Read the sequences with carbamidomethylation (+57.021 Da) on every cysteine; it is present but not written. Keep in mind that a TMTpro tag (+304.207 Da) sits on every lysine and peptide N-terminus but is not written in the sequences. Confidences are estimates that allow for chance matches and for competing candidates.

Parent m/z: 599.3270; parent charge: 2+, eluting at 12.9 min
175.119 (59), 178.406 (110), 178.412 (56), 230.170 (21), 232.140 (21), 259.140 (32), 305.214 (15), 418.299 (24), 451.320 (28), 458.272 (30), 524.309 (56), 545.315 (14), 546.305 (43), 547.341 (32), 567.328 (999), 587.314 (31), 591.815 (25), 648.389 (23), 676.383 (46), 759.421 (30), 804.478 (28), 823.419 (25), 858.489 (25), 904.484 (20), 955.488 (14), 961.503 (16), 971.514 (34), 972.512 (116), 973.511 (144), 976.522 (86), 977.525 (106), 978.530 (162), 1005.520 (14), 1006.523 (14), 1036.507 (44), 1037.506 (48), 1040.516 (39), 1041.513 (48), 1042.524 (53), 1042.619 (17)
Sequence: LEEM[+15.9949]VTR
P(correct): 0.90
Chemical formula: C44[13C]7H89N11[15N]2O17S; Precursor error: -0.1 ppm; Cleavages seen: 5 of 6; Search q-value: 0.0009; Measured neutral mass: 1196.639 Da; Order not fixed by the main ion series: V5-T6
Annotation: 175.119 (y1); 259.140 (y2-NH3); 305.214 (cleaved tag); 418.299 (b1); 458.272 (y4-CH4SO); 547.341 (b2); 567.328 (p-CH4SO^2); 587.314 (y5-CH4SO); 648.389 (a3); 676.383 (b3); 759.421 (b4-CH4SO); 823.419 (b4); 858.489 (b5-CH4SO); 904.484 (b5-H2O); 1005.520 (b6-H2O); 1006.523 (b6-H2O isotope)

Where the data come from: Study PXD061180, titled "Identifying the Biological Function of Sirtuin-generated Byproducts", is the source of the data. Material from Homo sapiens was analysed. Conditions of this sample: strain: HCT116; material: cell lysate; extract: soluble fraction after 48-58 °C heat gradient; multiplexed treatments: water control, O-acetyl-ADP-ribose, ADP-ribose, nicotinamide, NAD, AMP (1 mM each). Proteins were cut into peptides with trypsin. How were the spectra acquired? On Orbitrap Fusion Lumos, using HCD.